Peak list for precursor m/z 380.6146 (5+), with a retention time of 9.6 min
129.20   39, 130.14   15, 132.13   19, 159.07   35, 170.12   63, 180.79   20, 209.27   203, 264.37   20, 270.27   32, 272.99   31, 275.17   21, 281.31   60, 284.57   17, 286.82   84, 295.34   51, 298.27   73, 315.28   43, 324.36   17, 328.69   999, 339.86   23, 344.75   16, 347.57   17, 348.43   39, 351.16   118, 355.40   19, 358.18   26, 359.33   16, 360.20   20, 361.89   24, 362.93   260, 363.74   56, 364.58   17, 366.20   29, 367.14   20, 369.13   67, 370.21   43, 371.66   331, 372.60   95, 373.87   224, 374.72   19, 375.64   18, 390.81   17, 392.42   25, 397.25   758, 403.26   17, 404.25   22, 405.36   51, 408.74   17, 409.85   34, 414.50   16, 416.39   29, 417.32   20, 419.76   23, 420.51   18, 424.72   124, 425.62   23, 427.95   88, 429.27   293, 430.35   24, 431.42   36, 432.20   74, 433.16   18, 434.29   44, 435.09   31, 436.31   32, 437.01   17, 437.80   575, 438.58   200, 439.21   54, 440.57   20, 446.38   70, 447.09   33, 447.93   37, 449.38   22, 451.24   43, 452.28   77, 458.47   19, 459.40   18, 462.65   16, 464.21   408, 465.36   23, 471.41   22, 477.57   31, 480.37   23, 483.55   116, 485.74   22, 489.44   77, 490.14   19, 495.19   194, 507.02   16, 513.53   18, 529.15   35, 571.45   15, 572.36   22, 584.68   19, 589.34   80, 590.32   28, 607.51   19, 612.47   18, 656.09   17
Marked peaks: 209.27 y(4)++, 429.27 y(8)++, 286.82 y(8)+++, 437.80 y(12)+++, 483.55 y(13)+++, 315.28 b(2), 452.28 b(3), 589.34 b(4), 495.19 b(12)+++, 590.32 b(4) isotope
Best match: WKHHPSIRPTLEGGKR
Match confidence: 0.98
Mods: none | Monoisotopic mass: 1898.0387 Da | Mass error: -1.1 ppm | Backbone bonds with an ion: 5 of 15 | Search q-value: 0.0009 | Protein's organism: Rattus norvegicus | Order not fixed by the main ion series: W1-K2, P5-R8, P9-E12, G13-R16

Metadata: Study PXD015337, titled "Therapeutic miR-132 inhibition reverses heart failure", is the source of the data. Taxonomy: Rattus norvegicus. Membrane protein extraction (Mem-PER kit), urea/thiourea denaturation, DTT/iodoacetamide, acetone precipitation, trypsin digestion, C18 cleanup; nanoLC 2 h gradient, Orbitrap Fusion Lumos, CID MS2 in ion trap; each sample injected twice. The sample: material: neonatal rat cardiomyocytes, membrane protein fraction. The proteins had been digested by trypsin. The experiment used Orbitrap Fusion Lumos as its mass spectrometer. Fragment m/z values are accurate only to about 0.5.